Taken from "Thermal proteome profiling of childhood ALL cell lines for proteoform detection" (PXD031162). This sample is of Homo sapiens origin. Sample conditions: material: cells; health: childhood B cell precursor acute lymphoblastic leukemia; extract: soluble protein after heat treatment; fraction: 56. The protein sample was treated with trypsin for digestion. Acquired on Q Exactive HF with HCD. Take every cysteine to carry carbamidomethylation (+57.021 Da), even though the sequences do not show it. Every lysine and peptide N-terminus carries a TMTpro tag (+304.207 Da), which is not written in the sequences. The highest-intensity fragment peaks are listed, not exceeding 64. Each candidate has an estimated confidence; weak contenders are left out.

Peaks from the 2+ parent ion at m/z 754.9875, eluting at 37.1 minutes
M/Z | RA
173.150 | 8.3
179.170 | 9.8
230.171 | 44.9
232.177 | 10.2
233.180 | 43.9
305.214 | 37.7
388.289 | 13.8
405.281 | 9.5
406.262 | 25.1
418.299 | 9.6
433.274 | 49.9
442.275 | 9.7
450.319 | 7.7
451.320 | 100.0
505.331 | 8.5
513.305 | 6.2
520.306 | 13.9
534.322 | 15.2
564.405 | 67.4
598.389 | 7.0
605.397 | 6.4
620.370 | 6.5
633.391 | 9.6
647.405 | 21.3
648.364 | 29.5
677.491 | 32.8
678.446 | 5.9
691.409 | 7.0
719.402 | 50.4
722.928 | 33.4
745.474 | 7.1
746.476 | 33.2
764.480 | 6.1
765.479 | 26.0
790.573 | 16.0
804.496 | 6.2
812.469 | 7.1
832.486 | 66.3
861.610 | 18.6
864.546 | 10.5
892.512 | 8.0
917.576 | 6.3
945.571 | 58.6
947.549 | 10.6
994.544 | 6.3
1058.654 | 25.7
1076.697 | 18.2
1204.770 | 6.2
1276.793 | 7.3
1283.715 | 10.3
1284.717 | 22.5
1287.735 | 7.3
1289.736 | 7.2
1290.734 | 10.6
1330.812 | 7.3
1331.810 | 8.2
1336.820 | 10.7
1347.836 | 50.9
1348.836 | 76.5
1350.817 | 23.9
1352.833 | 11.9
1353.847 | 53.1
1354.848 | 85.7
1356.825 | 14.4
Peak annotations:
ion	m/z
cleaved tag	305.214
a1+	405.281
b1+	433.274
y1+	451.320
b2+	520.306
y2+	564.405
a3+	620.370
b3+	648.364
y3+	677.491
a4+	691.409
b4+	719.402
parent-NH3++	746.476
y4+	790.573
a5+	804.496
b5+	832.486
y5+	861.610
a6+	917.576
b6+	945.571
b7+	1058.654
y7+	1076.697
Proposed peptide: QSQALILK
Confidence: 0.99
Could also be: n/a
Modified residues: only the fixed ones
Formula: C56[13C]14H123N13[15N]4O18
Intensity explained: 45%
Bond coverage: 7 of 7
Taxon: Homo sapiens
Precursor neutral mass: 1507.960 Da